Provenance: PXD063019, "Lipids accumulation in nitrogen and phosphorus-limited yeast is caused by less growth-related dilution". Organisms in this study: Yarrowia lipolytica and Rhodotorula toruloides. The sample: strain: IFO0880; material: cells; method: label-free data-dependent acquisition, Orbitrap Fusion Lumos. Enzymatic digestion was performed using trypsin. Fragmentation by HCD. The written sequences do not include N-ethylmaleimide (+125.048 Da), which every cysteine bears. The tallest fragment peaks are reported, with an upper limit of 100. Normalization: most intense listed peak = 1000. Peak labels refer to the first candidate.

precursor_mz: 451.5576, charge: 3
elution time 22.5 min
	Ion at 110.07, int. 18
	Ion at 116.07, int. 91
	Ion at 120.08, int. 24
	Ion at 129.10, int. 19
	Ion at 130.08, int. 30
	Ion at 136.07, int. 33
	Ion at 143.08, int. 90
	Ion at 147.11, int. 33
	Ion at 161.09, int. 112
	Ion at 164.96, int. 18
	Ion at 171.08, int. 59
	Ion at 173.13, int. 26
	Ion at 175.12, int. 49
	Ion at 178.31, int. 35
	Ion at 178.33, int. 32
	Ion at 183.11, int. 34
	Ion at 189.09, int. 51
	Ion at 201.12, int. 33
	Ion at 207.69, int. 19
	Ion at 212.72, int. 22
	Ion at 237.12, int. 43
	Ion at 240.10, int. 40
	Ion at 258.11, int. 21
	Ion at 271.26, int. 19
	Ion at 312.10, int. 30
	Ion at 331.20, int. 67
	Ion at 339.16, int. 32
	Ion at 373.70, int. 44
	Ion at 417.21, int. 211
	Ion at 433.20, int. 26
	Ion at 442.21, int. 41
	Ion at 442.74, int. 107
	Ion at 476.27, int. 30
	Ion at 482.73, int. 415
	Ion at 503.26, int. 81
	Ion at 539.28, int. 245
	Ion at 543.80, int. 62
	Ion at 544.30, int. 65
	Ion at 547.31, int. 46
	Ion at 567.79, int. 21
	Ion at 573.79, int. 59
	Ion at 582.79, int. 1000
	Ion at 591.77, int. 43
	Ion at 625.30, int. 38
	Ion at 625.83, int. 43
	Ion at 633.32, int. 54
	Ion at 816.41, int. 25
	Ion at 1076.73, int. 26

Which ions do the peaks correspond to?
y11(2+) at 582.79; y9(2+) at 482.73; y10(2+) at 539.28; y8(2+) at 417.21; a2 at 161.09; y5 at 503.26; y11-H2O(2+) at 573.79; b2-H2O at 171.08; y12(2+) at 633.32; b2 at 189.09; y1 at 175.12; y7(2+) at 373.70; internal SL-H2O at 183.11; internal SL at 201.12; internal SL-CO at 173.13; b3-H2O at 258.11

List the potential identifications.
- STSLMSSRPGSSR | 0.99

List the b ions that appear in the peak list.
b2.

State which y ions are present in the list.
y1, y5, y7, y8, y9, y10, y11 and y12.

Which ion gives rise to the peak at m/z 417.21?
The identity of the m/z 417.21 peak is y8(2+): the last 8 residues (SSRPGSSR), charge 2+.